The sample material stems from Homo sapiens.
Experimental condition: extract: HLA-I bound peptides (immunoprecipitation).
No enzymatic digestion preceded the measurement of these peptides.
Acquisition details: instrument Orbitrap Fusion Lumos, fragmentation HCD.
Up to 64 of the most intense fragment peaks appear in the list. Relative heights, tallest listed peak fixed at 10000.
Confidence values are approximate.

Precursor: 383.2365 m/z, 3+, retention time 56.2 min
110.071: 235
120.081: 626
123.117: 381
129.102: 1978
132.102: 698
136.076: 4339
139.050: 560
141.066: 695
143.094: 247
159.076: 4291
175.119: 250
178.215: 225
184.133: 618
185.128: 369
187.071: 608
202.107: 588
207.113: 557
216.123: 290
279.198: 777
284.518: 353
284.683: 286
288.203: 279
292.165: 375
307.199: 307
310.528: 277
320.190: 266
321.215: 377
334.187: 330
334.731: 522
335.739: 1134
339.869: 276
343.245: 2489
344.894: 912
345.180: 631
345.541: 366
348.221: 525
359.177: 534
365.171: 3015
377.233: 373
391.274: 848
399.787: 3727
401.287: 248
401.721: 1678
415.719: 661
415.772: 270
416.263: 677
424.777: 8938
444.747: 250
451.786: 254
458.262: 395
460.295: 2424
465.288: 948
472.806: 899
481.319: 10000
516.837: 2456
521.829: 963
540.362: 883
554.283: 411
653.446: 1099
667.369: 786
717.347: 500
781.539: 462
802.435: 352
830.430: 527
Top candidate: DAYKIRIRI [secure]
Chemical formula: C52H90N16O13 | Calculated mass: 1146.6873 Da | Cleavages seen: 8 of 8 | Protein match: GTP-binding protein Rit1 (RIT1, Q92963) | Protein positions: 56-64 | Neutral mass: 1146.688 Da
Marked peaks: 132.102 [y1+], 136.076 [imm. Y], 159.076 [a2+], 187.071 [b2+], 279.198 [y4++], 288.203 [y2+], 292.165 [internal-YK], 321.215 [y7+++], 335.739 [y5++], 344.894 [y8+++], 377.233 [p-H2O+++], 391.274 [y6-NH3++], 399.787 [y6++], 401.287 [y3+], 472.806 [y7-NH3++], 481.319 [y7++], 516.837 [y8++], 540.362 [y4-NH3+], 653.446 [y5-NH3+], 781.539 [y6-NH3+]